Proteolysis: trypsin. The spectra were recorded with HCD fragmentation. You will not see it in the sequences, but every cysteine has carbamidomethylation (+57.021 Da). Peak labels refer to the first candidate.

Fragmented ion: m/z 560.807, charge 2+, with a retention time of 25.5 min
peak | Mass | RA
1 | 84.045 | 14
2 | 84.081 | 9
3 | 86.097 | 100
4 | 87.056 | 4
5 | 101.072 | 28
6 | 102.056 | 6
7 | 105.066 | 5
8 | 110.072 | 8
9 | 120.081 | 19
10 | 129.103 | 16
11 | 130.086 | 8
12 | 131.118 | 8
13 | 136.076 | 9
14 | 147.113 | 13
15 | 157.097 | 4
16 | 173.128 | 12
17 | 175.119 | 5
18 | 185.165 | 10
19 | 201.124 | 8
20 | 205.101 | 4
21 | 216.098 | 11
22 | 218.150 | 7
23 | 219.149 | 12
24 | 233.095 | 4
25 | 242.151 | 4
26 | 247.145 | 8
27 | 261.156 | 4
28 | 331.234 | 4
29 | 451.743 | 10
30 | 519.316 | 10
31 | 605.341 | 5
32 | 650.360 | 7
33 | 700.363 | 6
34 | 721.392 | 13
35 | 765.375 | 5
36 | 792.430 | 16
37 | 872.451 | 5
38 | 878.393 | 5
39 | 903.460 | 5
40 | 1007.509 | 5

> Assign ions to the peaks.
[(86.097, "immonium L/I"), (101.072, "immonium Q"), (792.430, "y8"), (129.103, "y1-H2O"), (84.045, "immonium Q-NH3"), (147.113, "y1"), (721.392, "y7"), (173.128, "a2"), (216.098, "int(SQ)"), (451.743, "y9-H2O 2+"), (519.316, "y5"), (84.081, "immonium K-NH3"), (201.124, "b2"), (130.086, "y1-NH3"), (218.150, "y2"), (650.360, "y6"), (903.460, "b9"), (331.234, "y3")]

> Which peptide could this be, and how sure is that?
LSQAAMSTLAK
Certainty: 99%

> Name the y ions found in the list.
y1, y2, y3, y5, y6, y7 and y8.